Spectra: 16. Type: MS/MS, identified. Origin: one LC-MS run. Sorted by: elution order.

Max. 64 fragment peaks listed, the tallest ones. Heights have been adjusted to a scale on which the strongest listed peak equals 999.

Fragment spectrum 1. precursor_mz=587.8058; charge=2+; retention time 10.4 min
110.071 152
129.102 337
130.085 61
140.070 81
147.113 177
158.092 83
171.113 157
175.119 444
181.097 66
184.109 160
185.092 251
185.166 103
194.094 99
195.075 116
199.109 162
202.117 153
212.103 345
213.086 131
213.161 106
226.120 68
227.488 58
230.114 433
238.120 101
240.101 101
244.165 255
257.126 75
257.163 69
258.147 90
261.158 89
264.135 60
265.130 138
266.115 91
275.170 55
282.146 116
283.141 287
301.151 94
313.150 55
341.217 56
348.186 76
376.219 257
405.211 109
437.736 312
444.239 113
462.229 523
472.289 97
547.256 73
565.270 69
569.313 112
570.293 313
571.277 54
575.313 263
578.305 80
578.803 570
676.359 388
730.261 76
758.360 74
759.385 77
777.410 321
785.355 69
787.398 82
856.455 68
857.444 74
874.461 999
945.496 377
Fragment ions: y1-H2O (129.102) | y1-NH3 (130.085) | y1 (147.113) | internal LG (171.113) | internal PT-H2O (181.097) | internal PT (199.109) | a2 (202.117) | b2-H2O (212.103) | b2-NH3 (213.086) | b2 (230.114) | y2 (261.158) | b3-H2O (283.141) | b3 (301.151) | y3 (348.186) | y4 (405.211) | y9(2+) (437.736) | y5 (462.229) | y6 (575.313) | precursor-H2O(2+) (578.803) | y7 (676.359) | y8 (777.410) | y9-H2O (856.455) | y9-NH3 (857.444) | y9 (874.461) | y10 (945.496)
Assignment: QTAPTTLGGSNK
ID confidence: confident, 99%
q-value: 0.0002 | Taxon: Bos taurus | Observed mass: 1173.597 Da

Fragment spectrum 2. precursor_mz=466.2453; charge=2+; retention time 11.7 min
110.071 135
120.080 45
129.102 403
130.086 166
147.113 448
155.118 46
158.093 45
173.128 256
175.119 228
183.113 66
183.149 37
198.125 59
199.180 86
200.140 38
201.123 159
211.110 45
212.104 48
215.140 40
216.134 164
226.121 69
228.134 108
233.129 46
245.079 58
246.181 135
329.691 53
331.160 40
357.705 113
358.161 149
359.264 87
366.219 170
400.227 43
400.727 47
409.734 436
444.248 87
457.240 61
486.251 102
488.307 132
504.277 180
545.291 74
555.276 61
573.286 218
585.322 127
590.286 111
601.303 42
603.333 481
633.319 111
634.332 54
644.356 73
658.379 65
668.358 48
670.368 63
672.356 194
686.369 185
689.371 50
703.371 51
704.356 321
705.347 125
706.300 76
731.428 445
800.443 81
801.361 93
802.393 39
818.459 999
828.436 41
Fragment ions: y1-NH3 (158.093) | y1 (175.119) | a2 (200.140) | b2-NH3 (211.110) | b2 (228.134) | precursor-H2O(2+) (457.240) | y4 (504.277) | y5 (633.319) | y6 (704.356)
Assignment: INAETVER
ID confidence: probable, 90%
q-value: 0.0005 | Taxon: Bos taurus | Observed mass: 930.476 Da
Probable co-eluting peptide: LSKDELVK (2+), giving y1 (147.113) | b2 (201.123) | y2 (246.181) | y3 (359.264) | b4 (444.248) | y4 (488.307) | b5 (573.286) | y5 (603.333) | b6 (686.369) | y6 (731.428) | y7 (818.459)

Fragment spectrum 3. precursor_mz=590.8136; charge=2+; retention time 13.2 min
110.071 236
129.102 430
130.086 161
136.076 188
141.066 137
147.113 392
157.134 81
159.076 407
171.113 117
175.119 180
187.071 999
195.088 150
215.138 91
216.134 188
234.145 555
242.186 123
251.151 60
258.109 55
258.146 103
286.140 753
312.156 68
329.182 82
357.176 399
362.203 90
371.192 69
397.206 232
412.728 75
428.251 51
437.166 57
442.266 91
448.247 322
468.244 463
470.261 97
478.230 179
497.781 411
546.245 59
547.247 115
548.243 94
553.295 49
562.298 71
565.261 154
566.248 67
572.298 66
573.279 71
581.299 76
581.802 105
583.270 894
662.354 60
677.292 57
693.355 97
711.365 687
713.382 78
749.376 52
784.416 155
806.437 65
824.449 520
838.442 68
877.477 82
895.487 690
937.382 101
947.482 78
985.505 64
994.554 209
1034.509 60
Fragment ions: y1-H2O (129.102) | y1-NH3 (130.086) | imm Y (136.076) | y1 (147.113) | a2 (159.076) | internal VA (171.113) | b2 (187.071) | y2-H2O (216.134) | y2 (234.145) | internal LK (242.186) | a3 (258.146) | b3 (286.140) | a4 (329.182) | b4 (357.176) | y3 (397.206) | y7(2+) (412.728) | internal ALKD (428.251) | internal DAYS (437.166) | a5 (442.266) | y8(2+) (448.247) | y4 (468.244) | b5 (470.261) | internal KDAY (478.230) | y9(2+) (497.781) | y10-H2O(2+) (553.295) | y10(2+) (562.298) | y5-H2O (565.261) | y5-NH3 (566.248) | precursor-H2O(2+) (581.802) | y5 (583.270) | y6-H2O (693.355) | y6 (711.365) | b7 (713.382) | b8 (784.416) | y7-H2O (806.437) | y7 (824.449) | y8-H2O (877.477) | y8 (895.487) | b9 (947.482) | y9 (994.554) | b10 (1034.509)
Assignment: GEVALKDAYSK
ID confidence: confident, 99%
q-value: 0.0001 | Taxon: Bos taurus | Observed mass: 1179.613 Da

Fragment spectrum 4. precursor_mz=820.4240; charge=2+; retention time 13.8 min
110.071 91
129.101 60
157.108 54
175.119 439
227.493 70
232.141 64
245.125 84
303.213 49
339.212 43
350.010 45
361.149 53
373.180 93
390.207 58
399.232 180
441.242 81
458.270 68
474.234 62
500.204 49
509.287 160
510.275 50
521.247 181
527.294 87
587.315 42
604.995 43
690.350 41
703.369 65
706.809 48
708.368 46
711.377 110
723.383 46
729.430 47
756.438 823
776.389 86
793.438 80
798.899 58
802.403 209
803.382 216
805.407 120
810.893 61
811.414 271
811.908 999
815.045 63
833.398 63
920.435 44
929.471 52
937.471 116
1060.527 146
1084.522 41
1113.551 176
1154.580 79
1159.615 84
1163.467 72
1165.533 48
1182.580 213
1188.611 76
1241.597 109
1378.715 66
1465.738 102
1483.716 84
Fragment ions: y1-H2O (157.108) | y1 (175.119) | y2-NH3 (245.125) | b3 (399.232) | y4-NH3 (441.242) | y4 (458.270) | b4-H2O (509.287) | b4-NH3 (510.275) | b4 (527.294) | y7 (703.369) | b6 (711.377) | precursor-H2O(2+) (811.414) | precursor-NH3(2+) (811.908) | b8-NH3 (920.435) | y9 (929.471) | b8 (937.471) | y11 (1113.551) | a11 (1154.580) | b11-NH3 (1165.533) | b11 (1182.580) | y12 (1241.597) | b13 (1378.715) | b14 (1465.738) | y14 (1483.716)
Assignment: RLEQPSPESSAPVSR
ID confidence: confident, 99%
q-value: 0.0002 | Taxon: Bos taurus | Observed mass: 1638.833 Da

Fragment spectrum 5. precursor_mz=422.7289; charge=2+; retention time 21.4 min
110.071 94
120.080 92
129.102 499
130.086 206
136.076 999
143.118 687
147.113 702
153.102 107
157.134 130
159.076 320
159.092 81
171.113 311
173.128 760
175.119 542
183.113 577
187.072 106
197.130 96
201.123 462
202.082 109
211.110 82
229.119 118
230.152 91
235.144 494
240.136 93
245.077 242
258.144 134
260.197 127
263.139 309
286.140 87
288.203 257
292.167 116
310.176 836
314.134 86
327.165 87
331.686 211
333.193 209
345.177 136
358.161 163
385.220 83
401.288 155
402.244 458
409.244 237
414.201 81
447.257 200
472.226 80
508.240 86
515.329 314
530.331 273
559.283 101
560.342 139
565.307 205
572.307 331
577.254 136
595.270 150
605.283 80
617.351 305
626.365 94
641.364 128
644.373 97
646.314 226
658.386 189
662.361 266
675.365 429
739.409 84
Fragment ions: a2 (159.076) | y1 (175.119) | b2 (187.072) | y2 (288.203) | y3 (401.288) | y4 (530.331) | y5-NH3 (641.364) | y5 (658.386)
Assignment: DAQELLR
ID confidence: probable, 90%
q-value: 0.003 | Observed mass: 843.443 Da

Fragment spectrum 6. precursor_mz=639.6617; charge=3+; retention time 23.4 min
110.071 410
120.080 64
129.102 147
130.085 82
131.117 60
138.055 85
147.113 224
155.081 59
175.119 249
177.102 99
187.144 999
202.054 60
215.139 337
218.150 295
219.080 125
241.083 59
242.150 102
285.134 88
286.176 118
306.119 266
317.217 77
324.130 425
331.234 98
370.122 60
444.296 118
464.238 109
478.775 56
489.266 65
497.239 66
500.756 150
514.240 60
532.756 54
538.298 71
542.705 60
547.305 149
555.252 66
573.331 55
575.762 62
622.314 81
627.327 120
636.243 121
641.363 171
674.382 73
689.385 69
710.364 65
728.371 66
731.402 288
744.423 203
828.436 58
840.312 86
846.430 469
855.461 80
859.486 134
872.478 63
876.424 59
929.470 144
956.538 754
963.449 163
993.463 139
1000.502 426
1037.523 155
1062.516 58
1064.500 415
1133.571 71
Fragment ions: imm H (110.071) | imm F (120.080) | y1-H2O (129.102) | y1-NH3 (130.085) | y1 (147.113) | y2 (218.150) | b2 (285.134) | y3 (331.234) | b5 (514.240) | b6 (627.327) | b7-H2O (710.364) | b7 (728.371) | y7 (744.423) | y8-NH3 (855.461) | y8 (872.478)
Assignment: FHGTALTSTEQGQEVIAK
ID confidence: confident, 99%
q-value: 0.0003 | Observed mass: 1915.963 Da
Probable co-eluting peptide: GEHPGLSIGDVAK (2+), giving y3 (317.217) | b3 (324.130) | y5 (489.266) | y7 (689.385) | y9 (859.486) | y10 (956.538) | b10 (963.449) | b11 (1062.516)

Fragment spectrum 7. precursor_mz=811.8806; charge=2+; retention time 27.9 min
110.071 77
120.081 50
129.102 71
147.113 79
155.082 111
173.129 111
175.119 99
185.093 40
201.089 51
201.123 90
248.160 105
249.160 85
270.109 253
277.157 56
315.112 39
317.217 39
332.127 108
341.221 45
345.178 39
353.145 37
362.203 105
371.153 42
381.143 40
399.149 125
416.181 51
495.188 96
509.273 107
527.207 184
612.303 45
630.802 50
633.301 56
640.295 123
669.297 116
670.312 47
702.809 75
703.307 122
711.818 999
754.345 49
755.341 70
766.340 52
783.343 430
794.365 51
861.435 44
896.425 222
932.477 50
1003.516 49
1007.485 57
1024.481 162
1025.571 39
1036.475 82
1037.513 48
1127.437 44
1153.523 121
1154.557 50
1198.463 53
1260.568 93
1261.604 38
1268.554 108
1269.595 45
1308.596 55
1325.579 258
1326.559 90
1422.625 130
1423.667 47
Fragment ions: imm F (120.081) | y1-H2O (129.102) | y1 (147.113) | internal PG (155.082) | a2 (173.129) | internal SP (185.093) | b2 (201.123) | y2 (248.160) | internal PGD (270.109) | y3-NH3 (345.178) | y3 (362.203) | internal PGDE (399.149) | y4 (509.273) | internal PGDEQ (527.207) | internal PGDEQI (640.295) | y5 (669.297) | y12-H2O(2+) (702.809) | y12-NH3(2+) (703.307) | y12(2+) (711.818) | y13(2+) (755.341) | y6 (783.343) | y7 (896.425) | y8 (1024.481) | y9 (1153.523) | y10 (1268.554) | y11 (1325.579) | y12 (1422.625)
Assignment: LSPGDEQINC[+57.0215]FNTK
ID confidence: confident, 99%
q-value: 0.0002 | Taxon: Bos taurus | Observed mass: 1621.747 Da

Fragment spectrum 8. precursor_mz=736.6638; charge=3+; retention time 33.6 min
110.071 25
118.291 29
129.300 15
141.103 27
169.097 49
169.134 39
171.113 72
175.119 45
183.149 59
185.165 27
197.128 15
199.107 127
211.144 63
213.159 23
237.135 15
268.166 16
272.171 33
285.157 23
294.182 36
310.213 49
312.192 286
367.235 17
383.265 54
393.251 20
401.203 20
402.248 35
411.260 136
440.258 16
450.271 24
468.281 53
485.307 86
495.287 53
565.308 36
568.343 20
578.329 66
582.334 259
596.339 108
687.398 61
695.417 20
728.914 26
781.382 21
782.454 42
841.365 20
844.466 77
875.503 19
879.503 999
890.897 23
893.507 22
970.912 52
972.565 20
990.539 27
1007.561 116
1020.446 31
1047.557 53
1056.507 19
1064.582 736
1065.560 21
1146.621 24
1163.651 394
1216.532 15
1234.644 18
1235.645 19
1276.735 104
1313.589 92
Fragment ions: imm H (110.071) | a2 (141.103) | b2 (169.097) | y1 (175.119) | b3 (268.166) | y4 (402.248) | y7 (781.382) | y14(2+) (841.365) | y15(2+) (890.897) | y16(2+) (970.912) | y17(2+) (1020.446) | y9 (1056.507) | y10 (1216.532) | y11 (1313.589)
Assignment: APVC[+57.0215]VAC[+57.0215]HPC[+57.0215]FQTYDGGLR
ID confidence: probable, 90%
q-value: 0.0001 | Taxon: Bos taurus | Observed mass: 2206.970 Da

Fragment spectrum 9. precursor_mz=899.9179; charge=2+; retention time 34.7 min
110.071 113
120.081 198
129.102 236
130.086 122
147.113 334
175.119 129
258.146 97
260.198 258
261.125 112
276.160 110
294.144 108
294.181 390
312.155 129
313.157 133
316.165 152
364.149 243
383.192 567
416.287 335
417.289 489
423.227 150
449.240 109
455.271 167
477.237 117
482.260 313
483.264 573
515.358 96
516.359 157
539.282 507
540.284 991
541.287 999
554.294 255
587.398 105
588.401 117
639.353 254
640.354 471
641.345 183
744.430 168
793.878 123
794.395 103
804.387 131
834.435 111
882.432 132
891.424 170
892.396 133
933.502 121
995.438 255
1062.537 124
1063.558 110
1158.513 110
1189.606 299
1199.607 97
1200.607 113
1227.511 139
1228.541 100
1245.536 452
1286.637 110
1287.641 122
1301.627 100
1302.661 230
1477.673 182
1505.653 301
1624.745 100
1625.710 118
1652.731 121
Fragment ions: imm F (120.081) | y1-H2O (129.102) | y1-NH3 (130.086) | y1 (147.113) | y2 (294.181) | internal PTSP (383.192) | y4 (554.294) | y13(2+) (793.878) | y6 (804.387) | b9 (995.438) | b10 (1158.513) | b11-H2O (1227.511) | b11 (1245.536) | y10 (1301.627) | b13 (1505.653) | b14 (1652.731)
Assignment: [-17.0265]-QTPTSPERDYSPYFK
ID confidence: confident, 99%
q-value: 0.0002 | Taxon: Bos taurus | Observed mass: 1797.821 Da

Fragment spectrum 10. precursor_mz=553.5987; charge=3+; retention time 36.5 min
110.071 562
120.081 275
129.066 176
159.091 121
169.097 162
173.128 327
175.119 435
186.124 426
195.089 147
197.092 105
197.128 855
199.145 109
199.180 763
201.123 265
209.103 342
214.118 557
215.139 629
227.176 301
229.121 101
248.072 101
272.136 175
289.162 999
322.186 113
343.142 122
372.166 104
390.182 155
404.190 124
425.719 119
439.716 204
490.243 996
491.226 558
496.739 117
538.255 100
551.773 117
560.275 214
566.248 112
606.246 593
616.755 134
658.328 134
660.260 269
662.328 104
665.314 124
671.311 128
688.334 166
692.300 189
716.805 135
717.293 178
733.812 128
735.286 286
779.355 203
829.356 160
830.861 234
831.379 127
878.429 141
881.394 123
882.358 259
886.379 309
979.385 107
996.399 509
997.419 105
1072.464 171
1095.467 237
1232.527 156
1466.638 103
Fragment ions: imm H (110.071) | imm W (159.091) | y1 (175.119) | a2 (199.180) | b2 (227.176) | y4 (490.243) | y10(2+) (616.755) | y11(2+) (660.260) | y6 (692.300) | y12(2+) (716.805) | y7 (829.356) | y8 (886.379) | y9 (1072.464) | b13-H2O (1466.638)
Assignment: LLISC[+57.0215]WGHSDPSMR
ID confidence: confident, 99%
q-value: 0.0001 | Taxon: Bos taurus | Observed mass: 1657.774 Da

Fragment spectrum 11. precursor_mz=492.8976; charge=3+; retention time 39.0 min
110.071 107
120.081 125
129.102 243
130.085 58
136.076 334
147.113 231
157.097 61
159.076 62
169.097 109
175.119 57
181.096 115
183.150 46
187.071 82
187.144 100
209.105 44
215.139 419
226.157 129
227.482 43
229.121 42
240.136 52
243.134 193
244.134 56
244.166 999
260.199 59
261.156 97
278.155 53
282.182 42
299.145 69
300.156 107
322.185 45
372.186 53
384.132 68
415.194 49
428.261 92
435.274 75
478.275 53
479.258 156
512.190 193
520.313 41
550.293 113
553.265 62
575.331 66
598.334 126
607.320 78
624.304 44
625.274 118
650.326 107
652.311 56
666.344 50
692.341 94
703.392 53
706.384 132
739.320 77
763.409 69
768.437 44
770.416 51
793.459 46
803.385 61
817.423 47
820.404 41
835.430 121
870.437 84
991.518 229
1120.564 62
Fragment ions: imm H (110.071) | y1-H2O (129.102) | y1-NH3 (130.085) | imm Y (136.076) | y1 (147.113) | y2-NH3 (244.134) | y2 (261.156) | internal LDA (300.156) | y3-H2O (372.186) | b3 (384.132) | b4 (512.190) | y4 (553.265) | y5 (624.304) | b5 (625.274) | y6 (739.320)
Assignment: DMHQILDAYENK
ID confidence: confident, 99%
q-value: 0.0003 | Taxon: Bos taurus | Observed mass: 1475.671 Da

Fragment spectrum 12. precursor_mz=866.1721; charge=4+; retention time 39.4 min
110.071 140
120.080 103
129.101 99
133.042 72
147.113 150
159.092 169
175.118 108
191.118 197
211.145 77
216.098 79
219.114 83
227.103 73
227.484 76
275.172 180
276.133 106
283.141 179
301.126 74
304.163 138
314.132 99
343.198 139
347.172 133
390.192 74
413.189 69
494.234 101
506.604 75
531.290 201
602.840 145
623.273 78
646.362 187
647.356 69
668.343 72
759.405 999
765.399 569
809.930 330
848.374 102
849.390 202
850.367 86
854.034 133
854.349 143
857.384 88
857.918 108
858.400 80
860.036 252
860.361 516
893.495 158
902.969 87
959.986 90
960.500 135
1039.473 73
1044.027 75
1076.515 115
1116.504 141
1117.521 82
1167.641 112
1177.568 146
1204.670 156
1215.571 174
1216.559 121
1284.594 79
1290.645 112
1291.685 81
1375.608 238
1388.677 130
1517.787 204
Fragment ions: imm H (110.071) | imm F (120.080) | imm C(cam) (133.042) | imm W (159.092) | y1 (175.118) | a2 (191.118) | b2 (219.114) | internal PE (227.103) | internal FQ (276.133) | internal NW (301.126) | internal PES (314.132) | b3 (347.172) | b4 (494.234) | y14(3+) (506.604) | y5 (531.290) | y11(2+) (602.840) | y12(2+) (646.362) | y6 (668.343) | y14(2+) (759.405) | y7 (765.399) | y15(2+) (809.930) | y8 (893.495) | y16(2+) (902.969) | y17(2+) (959.986) | y19(2+) (1044.027) | b10 (1116.504) | y11 (1204.670) | b11 (1215.571) | y12 (1291.685) | b12 (1375.608) | b25-H2O(2+) (1388.677) | y14 (1517.787)
Assignment: AFQFVEAHGEVC[+57.0215]PANWTPESPTIKPHPTASR
ID confidence: confident, 99%
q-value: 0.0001 | Taxon: Bos taurus | Observed mass: 3460.659 Da

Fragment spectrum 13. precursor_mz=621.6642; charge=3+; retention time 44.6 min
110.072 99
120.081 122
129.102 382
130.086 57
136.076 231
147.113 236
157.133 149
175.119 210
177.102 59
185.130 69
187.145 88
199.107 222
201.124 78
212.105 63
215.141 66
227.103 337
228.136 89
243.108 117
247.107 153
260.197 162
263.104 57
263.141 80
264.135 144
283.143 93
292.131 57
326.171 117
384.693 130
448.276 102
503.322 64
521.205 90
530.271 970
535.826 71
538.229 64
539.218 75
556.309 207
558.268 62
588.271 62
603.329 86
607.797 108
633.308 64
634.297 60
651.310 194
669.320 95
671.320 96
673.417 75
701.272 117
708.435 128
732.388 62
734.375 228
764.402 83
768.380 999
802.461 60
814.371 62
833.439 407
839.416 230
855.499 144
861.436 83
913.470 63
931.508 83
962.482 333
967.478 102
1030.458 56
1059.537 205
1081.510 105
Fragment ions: imm F (120.081) | y1-H2O (129.102) | y1-NH3 (130.086) | y1 (147.113) | y2 (260.197) | y4 (503.322) | y6 (673.417) | b6 (732.388) | y7 (802.461) | a7 (833.439) | b7 (861.436) | y8 (931.508)
Assignment: KIFDIDEAEEGIKDLK
ID confidence: probable, 90%
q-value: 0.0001 | Taxon: Bos taurus | Observed mass: 1861.971 Da
Probable co-eluting peptide: QYYTLLNQAPDMLHR (3+), giving y1 (175.119) | b2 (292.131) | b5 (669.320) | y6 (768.380) | y7 (839.416) | y8 (967.478)

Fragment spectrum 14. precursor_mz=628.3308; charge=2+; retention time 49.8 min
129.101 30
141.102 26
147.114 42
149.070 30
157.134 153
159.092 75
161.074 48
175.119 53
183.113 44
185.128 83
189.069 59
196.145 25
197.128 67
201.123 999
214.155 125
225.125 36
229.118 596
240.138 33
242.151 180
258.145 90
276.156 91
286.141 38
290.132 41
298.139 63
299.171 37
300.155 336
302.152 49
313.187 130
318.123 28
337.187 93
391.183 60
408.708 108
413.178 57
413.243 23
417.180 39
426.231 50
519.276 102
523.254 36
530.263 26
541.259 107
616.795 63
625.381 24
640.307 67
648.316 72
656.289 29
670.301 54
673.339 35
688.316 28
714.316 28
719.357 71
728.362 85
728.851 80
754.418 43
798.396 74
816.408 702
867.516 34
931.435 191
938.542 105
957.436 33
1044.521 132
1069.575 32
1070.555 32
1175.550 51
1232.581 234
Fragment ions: imm W (159.092) | y1 (175.119) | a2 (290.132) | y5(2+) (313.187) | b2 (318.123) | y5 (625.381) | y6 (754.418) | y7 (867.516) | y8 (938.542) | y9 (1069.575)
Assignment: WMALESILHR
ID confidence: probable, 90%
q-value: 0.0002 | Taxon: Bos taurus | Observed mass: 1254.647 Da

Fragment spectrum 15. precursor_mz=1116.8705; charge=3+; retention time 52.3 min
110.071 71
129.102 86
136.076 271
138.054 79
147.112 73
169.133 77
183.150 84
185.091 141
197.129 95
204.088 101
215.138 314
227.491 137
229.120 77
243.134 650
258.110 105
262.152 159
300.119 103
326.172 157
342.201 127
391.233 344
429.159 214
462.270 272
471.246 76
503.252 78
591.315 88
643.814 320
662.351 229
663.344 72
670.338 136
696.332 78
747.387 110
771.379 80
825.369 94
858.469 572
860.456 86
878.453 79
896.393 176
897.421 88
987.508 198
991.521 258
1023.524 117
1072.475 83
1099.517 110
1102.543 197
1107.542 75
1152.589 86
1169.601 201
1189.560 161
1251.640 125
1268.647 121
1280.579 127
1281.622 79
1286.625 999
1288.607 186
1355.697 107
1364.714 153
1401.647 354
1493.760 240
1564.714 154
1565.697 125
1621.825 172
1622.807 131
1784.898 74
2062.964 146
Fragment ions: imm H (110.071) | y1-H2O (129.102) | imm Y (136.076) | y1 (147.112) | internal PV-CO (169.133) | internal PS (185.091) | internal PV (197.129) | a2 (215.138) | internal EV (229.120) | b2 (243.134) | internal EQ (258.110) | internal DPS (300.119) | internal EPV (326.172) | b3 (342.201) | y3 (391.233) | internal PSDE (429.159) | y4 (462.270) | b4 (471.246) | internal PYLE (503.252) | y5 (591.315) | y12(2+) (643.814) | y6 (662.351) | b6 (670.338) | b13(2+) (747.387) | y8 (858.469) | y9 (987.508) | b9 (991.521) | y10 (1102.543) | y11 (1189.560) | b11 (1251.640) | y12 (1286.625) | b12 (1364.714) | y13 (1401.647) | b13 (1493.760) | y14 (1564.714) | b14 (1621.825) | b15 (1784.898) | b17 (2062.964)
Assignment: IEVEQALAHPYLEQYYDPSDEPVAEAPFK
ID confidence: confident, 99%
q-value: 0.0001 | Taxon: Bos taurus | Observed mass: 3347.590 Da

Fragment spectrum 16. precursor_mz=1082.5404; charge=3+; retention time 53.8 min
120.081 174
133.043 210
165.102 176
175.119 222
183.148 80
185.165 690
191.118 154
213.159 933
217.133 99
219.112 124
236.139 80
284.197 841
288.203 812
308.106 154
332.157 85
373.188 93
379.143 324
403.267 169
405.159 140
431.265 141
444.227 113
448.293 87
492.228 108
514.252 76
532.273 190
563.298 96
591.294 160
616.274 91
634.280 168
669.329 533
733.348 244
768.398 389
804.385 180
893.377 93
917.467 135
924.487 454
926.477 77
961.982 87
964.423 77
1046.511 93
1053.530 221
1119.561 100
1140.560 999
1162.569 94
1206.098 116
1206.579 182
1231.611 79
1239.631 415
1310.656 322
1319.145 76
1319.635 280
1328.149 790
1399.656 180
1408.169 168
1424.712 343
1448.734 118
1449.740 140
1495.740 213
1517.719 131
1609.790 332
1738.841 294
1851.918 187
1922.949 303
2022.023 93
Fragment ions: imm F (120.081) | imm C(cam) (133.043) | y1 (175.119) | a2 (185.165) | internal AF-CO (191.118) | b2 (213.159) | internal AF (219.112) | b3 (284.197) | y2 (288.203) | internal FC[+57.0215] (308.106) | internal PFS (332.157) | internal AFC[+57.0215] (379.143) | a4 (403.267) | internal FC[+57.0215]P (405.159) | b4 (431.265) | y4 (532.273) | a5 (563.298) | b5 (591.294) | internal PFSSSQ (634.280) | y5 (669.329) | y6 (768.398) | y8 (924.487) | y18(2+) (961.982) | y9 (1053.530) | y10 (1140.560) | y22(2+) (1162.569) | y23(2+) (1206.098) | y11 (1239.631) | y12 (1310.656) | y25-H2O(2+) (1319.145) | y25-NH3(2+) (1319.635) | y25(2+) (1328.149) | y26-NH3(2+) (1399.656) | y26(2+) (1408.169) | y13 (1424.712) | y14 (1495.740) | y15 (1609.790) | y16 (1738.841) | y17 (1851.918) | y18 (1922.949) | y19 (2022.023)
Assignment: LVAFC[+57.0215]PFSSSQVALENANAVSEGVVHEDLR
ID confidence: confident, 99%
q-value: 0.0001 | Taxon: Bos taurus | Observed mass: 3244.599 Da

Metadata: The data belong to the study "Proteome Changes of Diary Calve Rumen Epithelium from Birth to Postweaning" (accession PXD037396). Sample source (organism): Bos taurus. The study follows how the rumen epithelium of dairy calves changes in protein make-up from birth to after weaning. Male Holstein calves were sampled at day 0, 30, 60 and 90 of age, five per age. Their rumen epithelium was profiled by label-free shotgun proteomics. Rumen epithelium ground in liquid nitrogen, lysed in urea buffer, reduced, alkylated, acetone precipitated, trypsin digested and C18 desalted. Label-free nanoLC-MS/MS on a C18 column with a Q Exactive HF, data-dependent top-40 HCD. Sample conditions: strain: Holstein; material: rumen epithelium. The peptides come from proteins digested with trypsin. Precursors were fragmented using HCD; instrument: Q Exactive HF.